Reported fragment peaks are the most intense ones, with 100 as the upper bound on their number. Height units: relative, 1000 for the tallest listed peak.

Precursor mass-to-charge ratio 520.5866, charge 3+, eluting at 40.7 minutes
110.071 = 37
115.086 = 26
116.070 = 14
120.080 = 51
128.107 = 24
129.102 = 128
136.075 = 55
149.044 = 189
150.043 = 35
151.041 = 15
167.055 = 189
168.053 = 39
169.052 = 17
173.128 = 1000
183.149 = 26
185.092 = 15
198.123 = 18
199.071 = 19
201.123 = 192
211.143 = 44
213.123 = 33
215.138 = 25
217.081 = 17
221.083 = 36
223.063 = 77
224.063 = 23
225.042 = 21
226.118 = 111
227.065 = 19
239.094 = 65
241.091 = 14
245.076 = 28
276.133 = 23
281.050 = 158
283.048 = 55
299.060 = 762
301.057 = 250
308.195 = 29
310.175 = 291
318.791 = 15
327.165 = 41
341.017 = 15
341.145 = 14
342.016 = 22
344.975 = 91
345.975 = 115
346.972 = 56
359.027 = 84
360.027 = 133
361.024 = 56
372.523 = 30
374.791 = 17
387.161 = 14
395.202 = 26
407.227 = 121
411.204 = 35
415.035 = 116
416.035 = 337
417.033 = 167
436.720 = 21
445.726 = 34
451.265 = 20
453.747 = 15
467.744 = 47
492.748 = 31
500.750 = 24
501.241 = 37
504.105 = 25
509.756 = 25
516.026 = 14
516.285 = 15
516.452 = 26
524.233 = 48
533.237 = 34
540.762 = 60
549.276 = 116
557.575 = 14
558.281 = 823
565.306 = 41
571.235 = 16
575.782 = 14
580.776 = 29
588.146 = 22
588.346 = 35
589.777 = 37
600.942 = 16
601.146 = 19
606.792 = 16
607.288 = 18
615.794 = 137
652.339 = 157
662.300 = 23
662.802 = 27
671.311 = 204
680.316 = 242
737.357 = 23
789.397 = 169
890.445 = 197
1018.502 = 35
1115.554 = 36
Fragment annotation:
451.265 → y3
565.306 → y4
652.339 → y5
789.397 → y6
395.202 → y6^2+
890.445 → y7
445.726 → y7^2+
1018.502 → y8
509.756 → y8^2+
1115.554 → y9
558.281 → y9^2+
615.794 → y10^2+
680.316 → y11^2+
201.123 → b2
436.720 → y7-H2O^2+
500.750 → y8-H2O^2+
501.241 → y8-NH3^2+
549.276 → y9-H2O^2+
606.792 → y10-H2O^2+
671.311 → y11-H2O^2+
524.233 → b5-H2O
173.128 → a2
198.123 → internal PQ-CO
217.081 → internal ED-CO
226.118 → internal PQ
227.065 → internal ED-H2O
245.076 → internal ED
327.165 → internal PQT
341.145 → internal DPQ
110.071 → Imm-H
136.075 → Imm-Y
Putative peptide: SLEDPQTHSNRIY
Estimated probability: 99%
Elemental formula: C66H102N20O24 | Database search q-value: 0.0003 | From protein: Heat shock protein HSP 90-beta (HSP90AB1, P08238) | Species: Homo sapiens | Observed mass: 1558.738 Da

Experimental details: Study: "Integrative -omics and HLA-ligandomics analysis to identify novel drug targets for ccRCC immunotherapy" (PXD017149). Organism(s): Homo sapiens. No protease digestion was performed before the peptides were measured. Fragmentation by HCD; spectra measured on LTQ Orbitrap.